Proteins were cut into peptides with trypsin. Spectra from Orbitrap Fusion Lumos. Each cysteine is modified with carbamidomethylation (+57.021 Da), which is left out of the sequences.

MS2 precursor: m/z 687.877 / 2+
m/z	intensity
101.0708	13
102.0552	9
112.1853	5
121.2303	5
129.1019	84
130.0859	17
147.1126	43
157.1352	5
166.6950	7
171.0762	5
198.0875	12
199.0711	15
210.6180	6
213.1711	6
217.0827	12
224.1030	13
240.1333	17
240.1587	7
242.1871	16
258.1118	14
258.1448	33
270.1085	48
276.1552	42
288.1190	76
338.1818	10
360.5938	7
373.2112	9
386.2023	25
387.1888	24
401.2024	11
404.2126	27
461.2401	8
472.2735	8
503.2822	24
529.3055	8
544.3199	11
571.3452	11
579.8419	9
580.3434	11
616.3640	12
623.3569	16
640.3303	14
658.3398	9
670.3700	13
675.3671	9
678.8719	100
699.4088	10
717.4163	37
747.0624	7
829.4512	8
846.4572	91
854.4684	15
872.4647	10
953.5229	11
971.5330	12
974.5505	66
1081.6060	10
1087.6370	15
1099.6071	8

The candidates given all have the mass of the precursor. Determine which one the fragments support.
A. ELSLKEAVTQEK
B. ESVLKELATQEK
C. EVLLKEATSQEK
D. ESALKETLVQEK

D fits best. Matching the b and y ions to the spectrum gives 9 for A, 8 for B, 6 for C and 20 for D.

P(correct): 0.99
Fragment ions: 147.1126 [y1], 276.1552 [y2], 404.2126 [y3], 503.2822 [y4], 616.3640 [y5], 717.4163 [y6], 846.4572 [y7], 974.5505 [y8], 1087.6370 [y9], 544.3199 [y9^2+], 579.8419 [y10^2+], 623.3569 [y11^2+], 217.0827 [b2], 288.1190 [b3], 401.2024 [b4], 529.3055 [b5], 658.3398 [b6], 872.4647 [b8], 971.5330 [b9], 1099.6071 [b10], 129.1019 [y1-18], 130.0859 [y1-17], 258.1448 [y2-18], 386.2023 [y3-18], 387.1888 [y3-17], 699.4088 [y6-18], 199.0711 [b2-18], 270.1085 [b3-18], 640.3303 [b6-18], 854.4684 [b8-18], 953.5229 [b9-18], 102.0552 [a1], 678.8719 [prec-18^2+], 242.1871 [int. LK], 472.2735 [int. LKET], 101.0708 [immonium Q], 580.3434 [y10^2+ iso1]